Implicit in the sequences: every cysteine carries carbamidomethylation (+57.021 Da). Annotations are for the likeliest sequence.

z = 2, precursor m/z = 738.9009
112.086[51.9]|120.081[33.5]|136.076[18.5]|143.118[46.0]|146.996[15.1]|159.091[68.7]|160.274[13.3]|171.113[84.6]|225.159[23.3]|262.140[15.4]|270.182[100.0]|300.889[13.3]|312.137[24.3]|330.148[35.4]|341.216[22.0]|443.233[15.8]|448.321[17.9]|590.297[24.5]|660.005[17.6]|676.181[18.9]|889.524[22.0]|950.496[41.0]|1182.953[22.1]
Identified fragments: y2 +DK = 262.14, y8 = 950.50, b2 +GL = 171.11, b3 +V = 270.18, b4 +A = 341.22, a2 = 143.12, internal PMT-H2O = 312.14, internal PMT = 330.15, internal PMTI = 443.23, Imm-F = 120.08, Imm-W = 159.09
Matches: {"GLVAWPMTIFVDK": "90%"}
Mods: none | Calculated monoisotopic mass: 1475.7847 Da | Mass error: +1.8 ppm | Explained intensity: 65% | Measured neutral mass: 1475.787 Da | Stretches of unproven order: G1-L2, P6-V11, D12-K13

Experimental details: The sample: organism: Treponema pedis; material: cell pellet. Peptides were generated by digestion with trypsin. The peptides were measured on Q Exactive.